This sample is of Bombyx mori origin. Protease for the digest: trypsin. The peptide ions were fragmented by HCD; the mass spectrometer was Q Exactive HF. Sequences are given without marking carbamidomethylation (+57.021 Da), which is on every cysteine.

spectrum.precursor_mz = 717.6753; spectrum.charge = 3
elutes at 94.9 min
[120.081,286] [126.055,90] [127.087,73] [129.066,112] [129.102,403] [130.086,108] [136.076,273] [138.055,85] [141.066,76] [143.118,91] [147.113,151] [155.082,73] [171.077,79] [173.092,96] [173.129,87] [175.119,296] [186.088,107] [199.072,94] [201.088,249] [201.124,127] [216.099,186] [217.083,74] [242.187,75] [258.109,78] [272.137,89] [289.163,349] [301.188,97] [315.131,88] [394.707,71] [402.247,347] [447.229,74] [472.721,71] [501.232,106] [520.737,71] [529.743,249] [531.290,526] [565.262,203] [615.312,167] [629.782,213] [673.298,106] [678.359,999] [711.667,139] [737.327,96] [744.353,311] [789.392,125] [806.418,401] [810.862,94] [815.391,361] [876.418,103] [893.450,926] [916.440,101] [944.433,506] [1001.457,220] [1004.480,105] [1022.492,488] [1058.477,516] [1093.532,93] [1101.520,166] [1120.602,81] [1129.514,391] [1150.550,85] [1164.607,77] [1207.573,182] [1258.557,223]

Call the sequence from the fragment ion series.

Precursor m/z = 717.6753, charge = 3+, neutral mass = 2150.004 Da.

y ions read from the C-terminal end; the starting point is water plus a proton (19.018):
y1 175.119: +156.101 = R
y2 289.163: +114.044 = N
y3 402.247: +113.084 = L/I
y4 531.290: +129.043 = E
y5 678.359: +147.069 = F
y6 806.418: +128.059 = Q
y7 893.450: +87.032 = S
y8 1022.492: +129.042 = E
y9 1093.532: +71.040 = A
y10 1150.550: +57.018 = G
y11 1207.573: +57.023 = G
From the end of the y ladder to the whole peptide (MH+): 943.44 = a gap of unknown composition

b ions, from the N-terminus, starting at a proton (1.007):
b2 217.083: +216.076 = a gap, perhaps D + T, or E + S
b 615.312: +398.229 = a gap of unknown composition
b 744.353: +129.041 = E
b 815.391: +71.038 = A
b 944.433: +129.042 = E
b 1001.457: +57.024 = G
b 1058.477: +57.020 = G
b 1129.514: +71.037 = A
b 1258.557: +129.043 = E

These singly charged ions give only part of the sequence: [216.076 Da][398.229 Da]EAEGGAESQFELNR. I and L are not distinguished.

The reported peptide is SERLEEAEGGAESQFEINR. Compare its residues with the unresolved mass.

216.076: SE, 216.075 by calculation
398.229: RLE, 398.228 by calculation
Its calculated mass is 2149.988 Da, and the precursor gives 2150.004.

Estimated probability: 0.99
Labelled peaks: 120.081 is imm(F) | 129.066 is GA internal | 173.092 is EA-CO internal | 175.119 is y1 | 186.088 is GGA internal | 199.072 is b2-H2O | 201.088 is EA internal | 216.099 is SQ internal | 217.083 is b2 | 258.109 is AEG internal | 272.137 is y2-NH3 | 289.163 is y2 | 315.131 is AEGG internal | 394.707 is y6-H2O^2 | 402.247 is y3 | 447.229 is y7^2 | 472.721 is b8^2 | 501.232 is b9^2 | 520.737 is b10-H2O^2 | 529.743 is b10^2 | 531.290 is y4 | 565.262 is b11^2 | 615.312 is b5 | 629.782 is b12^2 | 673.298 is b13^2 | 678.359 is y5 | 711.667 is p-H2O^3 | 737.327 is b14^2 | 744.353 is b6 | 789.392 is y6-NH3 | 806.418 is y6 | 810.862 is b15^2 | 815.391 is b7 | 876.418 is y7-NH3 | 893.450 is y7 | 916.440 is a8 | 944.433 is b8 | 1001.457 is b9 | 1004.480 is y8-H2O | 1022.492 is y8 | 1058.477 is b10 | 1093.532 is y9 | 1101.520 is a11 | 1129.514 is b11 | 1150.550 is y10 | 1207.573 is y11 | 1258.557 is b12